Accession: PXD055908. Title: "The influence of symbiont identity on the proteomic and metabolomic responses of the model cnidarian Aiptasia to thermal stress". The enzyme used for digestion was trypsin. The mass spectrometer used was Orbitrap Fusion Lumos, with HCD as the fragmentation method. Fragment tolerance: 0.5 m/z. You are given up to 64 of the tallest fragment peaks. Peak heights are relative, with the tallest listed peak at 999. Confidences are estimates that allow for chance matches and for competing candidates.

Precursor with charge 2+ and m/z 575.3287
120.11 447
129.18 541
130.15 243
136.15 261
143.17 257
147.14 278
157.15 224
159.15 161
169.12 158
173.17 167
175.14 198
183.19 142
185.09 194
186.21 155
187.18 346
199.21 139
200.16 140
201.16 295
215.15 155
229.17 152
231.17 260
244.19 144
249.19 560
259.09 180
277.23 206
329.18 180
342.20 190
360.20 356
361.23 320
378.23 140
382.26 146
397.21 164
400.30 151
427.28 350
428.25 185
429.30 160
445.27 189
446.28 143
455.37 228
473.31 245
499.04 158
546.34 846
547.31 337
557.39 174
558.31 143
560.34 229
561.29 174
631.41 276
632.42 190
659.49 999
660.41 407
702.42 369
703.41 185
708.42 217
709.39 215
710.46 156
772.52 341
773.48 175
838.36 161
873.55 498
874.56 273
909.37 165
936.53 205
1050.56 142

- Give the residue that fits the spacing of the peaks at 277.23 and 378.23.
  For a gap of 101.00, the match is threonine (T), with residue mass 101.05.

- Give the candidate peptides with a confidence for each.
  EFTILGQTIK
Assignment confidence: secure

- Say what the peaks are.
  147.14 y1 +K
546.34 y5
659.49 y6 +L
772.52 y7 +I
873.55 y8 +T
277.23 b2 +EF
378.23 b3 +T
129.18 y1-H2O
259.09 b2-H2O
360.20 b3-H2O
473.31 b4-H2O
249.19 a2
120.11 F immonium
547.31 y5 isotope
660.41 y6 isotope
773.48 y7 isotope
874.56 y8 isotope